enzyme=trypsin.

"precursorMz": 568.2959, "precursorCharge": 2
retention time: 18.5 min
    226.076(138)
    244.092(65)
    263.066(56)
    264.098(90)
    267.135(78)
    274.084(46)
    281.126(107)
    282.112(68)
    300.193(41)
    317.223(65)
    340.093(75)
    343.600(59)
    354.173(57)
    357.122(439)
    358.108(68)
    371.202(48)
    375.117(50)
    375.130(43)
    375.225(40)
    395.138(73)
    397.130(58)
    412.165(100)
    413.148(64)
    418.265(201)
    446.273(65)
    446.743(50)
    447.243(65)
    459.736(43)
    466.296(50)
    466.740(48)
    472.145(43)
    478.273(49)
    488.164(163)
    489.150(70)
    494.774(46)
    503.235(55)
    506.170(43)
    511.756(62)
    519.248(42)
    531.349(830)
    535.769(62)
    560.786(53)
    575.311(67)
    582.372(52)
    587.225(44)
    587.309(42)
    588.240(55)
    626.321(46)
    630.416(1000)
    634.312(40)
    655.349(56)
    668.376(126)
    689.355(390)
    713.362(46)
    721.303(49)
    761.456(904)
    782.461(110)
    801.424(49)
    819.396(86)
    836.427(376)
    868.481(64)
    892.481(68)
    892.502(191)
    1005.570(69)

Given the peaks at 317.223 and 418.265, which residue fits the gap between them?
Gap 101.042: threonine (T), residue mass 101.048.

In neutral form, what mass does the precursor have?
A neutral mass of 1134.577 Da follows from (m/z − 1.00728) × 2.

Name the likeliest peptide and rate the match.
1. ENMMVLTGLK (99%)

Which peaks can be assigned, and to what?
y6 at 630.416; y7 at 761.456; y5 at 531.349; b3-H2O at 357.122; y4 at 418.265; y8 at 892.502; b4-H2O at 488.164; b2-H2O at 226.076; b4-NH3 at 489.150; b3-NH3 at 358.108; b2 at 244.092; y3 at 317.223; y8^2 at 446.743; y9-H2O^2 at 494.774; b5-H2O at 587.225; b4 at 506.170; b3 at 375.130; y3-NH3 at 300.193

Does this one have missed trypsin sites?
No missed cleavages.

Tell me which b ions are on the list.
b2, b3 and b4.

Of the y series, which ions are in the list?
y3, y4, y5, y6, y7 and y8.